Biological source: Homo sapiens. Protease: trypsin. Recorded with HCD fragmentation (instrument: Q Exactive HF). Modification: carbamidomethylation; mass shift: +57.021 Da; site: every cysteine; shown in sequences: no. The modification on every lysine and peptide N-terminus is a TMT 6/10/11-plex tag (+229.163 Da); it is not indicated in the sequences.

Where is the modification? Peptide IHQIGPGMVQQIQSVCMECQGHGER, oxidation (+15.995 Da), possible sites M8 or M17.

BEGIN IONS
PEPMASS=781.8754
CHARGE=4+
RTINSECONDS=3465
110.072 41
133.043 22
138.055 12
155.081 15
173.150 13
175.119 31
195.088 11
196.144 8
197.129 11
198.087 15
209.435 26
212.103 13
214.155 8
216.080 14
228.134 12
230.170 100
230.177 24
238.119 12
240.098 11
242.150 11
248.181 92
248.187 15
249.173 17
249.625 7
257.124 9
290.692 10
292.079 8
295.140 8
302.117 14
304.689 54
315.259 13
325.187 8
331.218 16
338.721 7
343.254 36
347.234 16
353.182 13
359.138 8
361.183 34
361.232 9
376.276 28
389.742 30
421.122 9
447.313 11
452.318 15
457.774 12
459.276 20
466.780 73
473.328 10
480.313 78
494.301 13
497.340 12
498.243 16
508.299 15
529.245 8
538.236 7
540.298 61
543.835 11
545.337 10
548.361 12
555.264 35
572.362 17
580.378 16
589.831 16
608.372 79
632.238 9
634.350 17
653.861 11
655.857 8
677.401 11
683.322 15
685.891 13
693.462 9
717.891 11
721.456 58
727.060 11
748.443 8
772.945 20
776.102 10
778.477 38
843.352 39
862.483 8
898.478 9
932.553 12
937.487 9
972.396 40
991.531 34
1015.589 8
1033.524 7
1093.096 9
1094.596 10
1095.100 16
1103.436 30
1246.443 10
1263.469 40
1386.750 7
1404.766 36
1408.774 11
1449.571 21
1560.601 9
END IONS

The modification lies on M8, hence IHQIGPGM[Oxidation]VQQIQSVCMECQGHGER. A modification at M8 accounts for b8++ at 540.298, y9 at 1103.436 and y10 at 1263.469, whereas one at M17 does not.

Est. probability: 0.99
Peak annotations:
imm H: 110.072
imm C(cam): 133.043
GP internal: 155.081
y1: 175.119
GH internal: 195.088
GPG internal: 212.103
QI-CO internal: 214.155
VQ internal: 228.134
intact tag: 230.170
QI internal: 242.150
y4++: 249.625
QQ internal: 257.124
CM internal: 292.079
PGM[Oxidation] internal: 302.117
b3++: 304.689
a1: 315.259
IGPG internal: 325.187
b1: 343.254
GPGM[Oxidation] internal: 359.138
y3: 361.183
b4++: 361.232
b5++: 389.742
CME internal: 421.122
a2: 452.318
b7-H2O++: 457.774
b7++: 466.780
b2: 480.313
y4: 498.243
PGM[Oxidation]VQ internal: 529.245
y5-NH3: 538.236
b8++: 540.298
y5: 555.264
a3: 580.378
b9++: 589.831
b3: 608.372
y10++: 632.238
b10++: 653.861
y6: 683.322
a4: 693.462
b11++: 717.891
b4: 721.456
b5: 778.477
y7: 843.352
b7: 932.553
y8: 972.396
b8-CH4SO: 1015.589
y9: 1103.436
y10-NH3: 1246.443
y10: 1263.469
y12: 1449.571
y13-NH3: 1560.601